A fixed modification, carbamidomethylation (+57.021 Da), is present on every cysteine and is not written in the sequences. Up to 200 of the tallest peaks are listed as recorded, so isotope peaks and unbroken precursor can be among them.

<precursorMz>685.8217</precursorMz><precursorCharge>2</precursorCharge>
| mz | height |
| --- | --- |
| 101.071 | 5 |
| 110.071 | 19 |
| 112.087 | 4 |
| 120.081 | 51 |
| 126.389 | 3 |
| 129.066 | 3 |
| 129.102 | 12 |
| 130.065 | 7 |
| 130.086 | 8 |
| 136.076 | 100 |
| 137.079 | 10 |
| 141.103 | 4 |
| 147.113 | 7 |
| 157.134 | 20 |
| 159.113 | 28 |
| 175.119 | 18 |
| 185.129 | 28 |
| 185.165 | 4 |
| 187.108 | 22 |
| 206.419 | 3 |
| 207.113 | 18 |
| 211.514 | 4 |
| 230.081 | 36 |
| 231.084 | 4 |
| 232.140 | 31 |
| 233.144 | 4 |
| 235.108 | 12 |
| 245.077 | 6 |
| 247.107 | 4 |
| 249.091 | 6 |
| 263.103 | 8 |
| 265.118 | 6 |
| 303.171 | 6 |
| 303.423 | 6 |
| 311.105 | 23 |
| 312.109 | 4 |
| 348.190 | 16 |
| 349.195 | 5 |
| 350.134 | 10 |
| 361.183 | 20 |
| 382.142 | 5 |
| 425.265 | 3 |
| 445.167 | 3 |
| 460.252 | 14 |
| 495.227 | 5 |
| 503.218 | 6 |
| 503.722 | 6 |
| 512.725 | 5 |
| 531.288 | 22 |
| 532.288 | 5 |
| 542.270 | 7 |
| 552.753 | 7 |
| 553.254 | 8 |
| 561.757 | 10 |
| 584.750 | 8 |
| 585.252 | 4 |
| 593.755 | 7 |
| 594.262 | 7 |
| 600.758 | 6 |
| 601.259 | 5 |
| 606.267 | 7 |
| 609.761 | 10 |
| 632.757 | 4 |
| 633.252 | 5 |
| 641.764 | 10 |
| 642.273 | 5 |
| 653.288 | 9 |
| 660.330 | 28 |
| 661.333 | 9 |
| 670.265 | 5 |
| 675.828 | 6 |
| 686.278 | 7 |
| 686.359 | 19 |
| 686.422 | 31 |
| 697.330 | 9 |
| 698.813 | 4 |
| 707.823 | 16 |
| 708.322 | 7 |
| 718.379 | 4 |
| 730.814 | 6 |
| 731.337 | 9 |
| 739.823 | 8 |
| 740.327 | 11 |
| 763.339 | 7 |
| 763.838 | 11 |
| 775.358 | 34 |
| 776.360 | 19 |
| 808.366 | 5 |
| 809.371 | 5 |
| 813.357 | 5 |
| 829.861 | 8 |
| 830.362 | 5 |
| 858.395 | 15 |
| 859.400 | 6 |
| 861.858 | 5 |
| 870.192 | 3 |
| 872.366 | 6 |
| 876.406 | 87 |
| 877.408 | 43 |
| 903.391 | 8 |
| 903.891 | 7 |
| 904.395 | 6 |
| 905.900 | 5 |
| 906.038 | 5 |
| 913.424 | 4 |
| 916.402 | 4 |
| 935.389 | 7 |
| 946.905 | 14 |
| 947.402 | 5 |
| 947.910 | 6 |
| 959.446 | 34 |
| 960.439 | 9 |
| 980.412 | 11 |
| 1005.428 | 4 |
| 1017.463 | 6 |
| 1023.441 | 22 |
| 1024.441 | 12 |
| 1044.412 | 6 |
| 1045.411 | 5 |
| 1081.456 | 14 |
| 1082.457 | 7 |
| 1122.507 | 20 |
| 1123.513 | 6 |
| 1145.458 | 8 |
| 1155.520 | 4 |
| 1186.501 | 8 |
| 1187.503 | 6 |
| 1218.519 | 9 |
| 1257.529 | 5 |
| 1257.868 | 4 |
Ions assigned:
immonium R-NH3	112.09
immonium Y	136.08
immonium Y isotope	137.08
a2+	157.13
y1+	175.12
b2+	185.13
internal-AY-CO	207.11
y2+	232.14
y2+ isotope	233.14
internal-AY	235.11
internal-DE	245.08
internal-M(+15.99)T	249.09
internal-YM(+15.99)	311.11
internal-YM(+15.99) isotope	312.11
b3+	348.19
b3+ isotope	349.20
y3+	361.18
internal-AYM(+15.99)	382.14
y4+	460.25
b4+	495.23
y9-H2O++	503.22
y9-H2O++ isotope	503.72
y5+	531.29
y5+ isotope	532.29
y10-CH4SO++	561.76
y10-H2O++	584.75
y10-H2O++ isotope	585.25
y10++	593.76
y10++ isotope	594.26
y6+	660.33
y6+ isotope	661.33
y7+	775.36
y7+ isotope	776.36
y8-H2O+	858.40
y8-H2O+ isotope	859.40
y8+	876.41
y8+ isotope	877.41
y9-CH4SO+	959.45
y9-H2O+	1005.43
y9+	1023.44
y9+ isotope	1024.44
y10-CH4SO+	1122.51
y10-CH4SO+ isotope	1123.51
y10+	1186.50
y10+ isotope	1187.50
ID: LAYM(+15.99)TDEAVEGR [probable, 90%]
Modified residues: oxidation on M4; Molecular formula: C57H91N15O22S; Monoisotopic mass: 1369.6184 Da; Intensity explained: 52%; Bond coverage: 10 of 11; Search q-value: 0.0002; Protein: 1,4-dihydroxy-2-naphthoyl-CoA synthase (menB, P9WNP5); Protein positions: 285-296; Species: Mycobacterium tuberculosis

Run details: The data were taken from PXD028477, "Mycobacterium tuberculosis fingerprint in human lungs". The study covers Homo sapiens and Mycobacterium tuberculosis H37Rv. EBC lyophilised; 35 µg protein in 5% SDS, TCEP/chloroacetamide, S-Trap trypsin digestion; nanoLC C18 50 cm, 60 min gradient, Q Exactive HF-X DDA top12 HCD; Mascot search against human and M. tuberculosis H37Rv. Experimental condition: material: exhaled breath condensate; extract: total protein, trypsin digest. Protease used: trypsin. Acquisition was done on Q Exactive HF-X.